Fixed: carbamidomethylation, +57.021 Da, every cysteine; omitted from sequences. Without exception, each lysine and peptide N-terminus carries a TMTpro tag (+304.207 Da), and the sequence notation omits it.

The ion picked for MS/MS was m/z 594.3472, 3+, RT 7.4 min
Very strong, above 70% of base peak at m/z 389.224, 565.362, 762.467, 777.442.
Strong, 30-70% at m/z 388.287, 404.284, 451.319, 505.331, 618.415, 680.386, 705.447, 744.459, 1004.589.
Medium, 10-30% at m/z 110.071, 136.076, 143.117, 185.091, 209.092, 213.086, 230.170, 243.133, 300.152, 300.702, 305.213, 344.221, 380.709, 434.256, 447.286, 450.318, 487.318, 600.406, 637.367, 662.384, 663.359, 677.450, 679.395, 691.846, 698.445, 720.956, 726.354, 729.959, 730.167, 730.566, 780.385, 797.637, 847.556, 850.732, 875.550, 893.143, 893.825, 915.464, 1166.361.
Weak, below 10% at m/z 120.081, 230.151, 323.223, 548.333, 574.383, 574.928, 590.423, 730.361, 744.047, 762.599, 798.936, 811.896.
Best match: VTISGLEPDNK
Probability correct: 99%
Runners-up: none
PTMs: only the fixed ones; Elemental formula: C66[13C]14H135N15[15N]4O25; Precursor mass error: -1.7 ppm; Backbone bonds with an ion: 10 of 10; Taxon: Homo sapiens; Residues the ladder does not order: none
Ions assigned: 762.467 = b5, 389.224 = y4^2, 777.442 = y4, 565.362 = y2, 451.319 = y1, 505.331 = b2, 705.447 = b4, 404.284 = b1, 744.459 = b5-18, 618.415 = b3, 680.386 = y3, 1004.589 = b7, 213.086 = int. PD, 875.550 = b6, 487.318 = b2-18, 185.091 = int. PD-28, 305.213 = intact tag, 380.709 = y4-17^2, 243.133 = int. LE, 663.359 = y3-17, 600.406 = b3-18, 847.556 = a6, 300.152 = int. GLE, 662.384 = y3-18, 677.450 = a4, 548.333 = y2-17, 590.423 = a3

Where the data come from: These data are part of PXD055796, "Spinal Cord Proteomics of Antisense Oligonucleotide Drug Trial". organism=Homo sapiens. The sample: run type: fraction series; material: spinal cord tissue; extract: high-pH reversed-phase peptide fraction; fraction: 87. Protein digestion was performed with trypsin. The instrument in this experiment was Orbitrap Astral; ions were fragmented by HCD.